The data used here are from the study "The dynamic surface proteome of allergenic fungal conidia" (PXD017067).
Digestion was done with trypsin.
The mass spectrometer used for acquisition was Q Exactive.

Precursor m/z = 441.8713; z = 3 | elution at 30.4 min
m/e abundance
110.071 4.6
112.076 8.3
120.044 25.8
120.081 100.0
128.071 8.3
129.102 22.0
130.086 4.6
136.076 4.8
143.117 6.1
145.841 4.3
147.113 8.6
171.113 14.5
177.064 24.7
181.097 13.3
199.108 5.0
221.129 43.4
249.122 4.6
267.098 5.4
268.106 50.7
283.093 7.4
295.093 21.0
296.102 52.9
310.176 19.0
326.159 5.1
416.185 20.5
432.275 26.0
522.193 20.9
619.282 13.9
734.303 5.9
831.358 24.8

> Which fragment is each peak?
147.113 [y1 +K], 310.176 [y2 +Y], 619.282 [y5 +GHD], 734.303 [y6 +D], 831.358 [y7 +P], 416.185 [y7++], 129.102 [y1-H2O], 130.086 [y1-NH3], 522.193 [PDGHD internal], 110.071 [immonium H], 120.081 [immonium F], 136.076 [immonium Y]

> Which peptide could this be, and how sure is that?
FPTFPDGHDYK (prob. 99%)

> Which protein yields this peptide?
Ribonuclease mitogillin (mitF, P67875, Aspergillus fumigatus), residues 123 to 133.

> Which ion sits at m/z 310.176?
At m/z 310.176: y2, corresponding to the last 2 residues (YK), charge 1+.

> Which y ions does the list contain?
y1, y2, y5, y6 and y7.

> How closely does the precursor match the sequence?
Since the calculated m/z is 441.8717, the error works out to -0.8 ppm.